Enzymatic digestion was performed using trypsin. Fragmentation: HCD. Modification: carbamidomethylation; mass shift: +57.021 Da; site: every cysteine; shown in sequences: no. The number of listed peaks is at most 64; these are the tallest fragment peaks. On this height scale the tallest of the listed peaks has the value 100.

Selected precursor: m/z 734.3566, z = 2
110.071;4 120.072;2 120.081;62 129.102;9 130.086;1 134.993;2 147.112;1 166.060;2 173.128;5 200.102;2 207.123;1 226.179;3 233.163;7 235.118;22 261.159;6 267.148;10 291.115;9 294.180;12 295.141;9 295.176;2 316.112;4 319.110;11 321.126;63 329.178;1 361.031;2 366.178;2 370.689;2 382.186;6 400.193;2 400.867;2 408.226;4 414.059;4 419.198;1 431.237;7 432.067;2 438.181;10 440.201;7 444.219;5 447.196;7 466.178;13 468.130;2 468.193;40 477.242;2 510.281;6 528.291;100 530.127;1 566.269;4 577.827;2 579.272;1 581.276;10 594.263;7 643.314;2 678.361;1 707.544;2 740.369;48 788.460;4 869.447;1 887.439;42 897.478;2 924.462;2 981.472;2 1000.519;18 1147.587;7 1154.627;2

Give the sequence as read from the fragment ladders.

The precursor appears at m/z 734.3566 with charge 2+; its neutral mass is 1466.699 Da.

y series, C-terminal end first, starting from the mass of water plus a proton (19.018):
y1 147.112: +128.094 = K
y2 294.180: +147.068 = F
y3 431.237: +137.057 = H
y4 528.291: +97.054 = P
y5 643.314: +115.023 = D
y6 740.369: +97.055 = P
y7 887.439: +147.070 = F
y8 1000.519: +113.080 = L/I
y9 1147.587: +147.068 = F
From the end of the y ladder to the whole peptide (MH+): 320.12 = unidentified residues

From the N-terminus, the b series, with one proton (1.007) as its origin:
b? 321.126: +320.119 = unidentified residues
b? 468.193: +147.067 = F
b? 581.276: +113.083 = L/I

Result: (320.119 Da)FLFPDPHFK, incomplete where a mass is shown. Any L could be I.

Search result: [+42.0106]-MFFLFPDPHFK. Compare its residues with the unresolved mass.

- [+42.0106]-MF: calculated 320.119, observed 320.119
Total: 1466.706 Da calculated, 1466.699 Da from the precursor.

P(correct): 99%
Assigned peaks: y4 528.29 | b2 321.13 | immonium F 120.08 | y6 740.37 | y7 887.44 | b3 468.19 | int(PH) 235.12 | y8 1000.52 | y2 294.18 | b4 581.28 | int(FF-CO) 267.15 | int(FF) 295.14 | y1-H2O 129.10 | a3 440.20 | y3 431.24 | y9 1147.59 | int(PDPHF) 594.26 | int(FL-CO) 233.16 | int(PDPH) 447.20 | y4-H2O 510.28 | int(FL) 261.16 | int(PHF) 382.19 | y7 2+ 444.22 | immonium H 110.07 | int(FFL) 408.23 | y6 2+ 370.69 | y5 643.31 | y1-NH3 130.09 | y1 147.11 | int(PH-CO) 207.12